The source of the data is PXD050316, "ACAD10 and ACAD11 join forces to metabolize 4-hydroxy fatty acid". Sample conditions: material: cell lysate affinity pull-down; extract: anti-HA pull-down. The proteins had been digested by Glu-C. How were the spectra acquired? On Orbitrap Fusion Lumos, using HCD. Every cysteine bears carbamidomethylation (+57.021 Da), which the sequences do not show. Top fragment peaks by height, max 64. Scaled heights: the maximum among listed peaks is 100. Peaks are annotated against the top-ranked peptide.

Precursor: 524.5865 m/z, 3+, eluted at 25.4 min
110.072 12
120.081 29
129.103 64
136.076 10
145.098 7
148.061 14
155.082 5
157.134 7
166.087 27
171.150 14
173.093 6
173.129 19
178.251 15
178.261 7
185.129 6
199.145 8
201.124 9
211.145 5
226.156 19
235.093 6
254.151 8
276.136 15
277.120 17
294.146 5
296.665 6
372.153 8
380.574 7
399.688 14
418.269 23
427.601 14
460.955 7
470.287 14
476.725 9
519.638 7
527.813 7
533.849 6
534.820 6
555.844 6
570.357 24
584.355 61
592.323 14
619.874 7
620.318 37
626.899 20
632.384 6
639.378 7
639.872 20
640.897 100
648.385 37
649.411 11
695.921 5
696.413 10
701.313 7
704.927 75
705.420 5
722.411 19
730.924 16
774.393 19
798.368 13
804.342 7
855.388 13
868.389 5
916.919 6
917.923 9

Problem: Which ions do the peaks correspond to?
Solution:
ion	m/z
immonium H	110.072
immonium F	120.081
y1	148.061
y2	235.093
y3	372.153
y7(2+)	399.688
y9(2+)	476.725
a6	592.323
b6	620.318
y6	701.313
b8	774.393
y7	798.368
y8	855.388

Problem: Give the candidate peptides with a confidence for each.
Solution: ASRASFPGPSELHSE, secure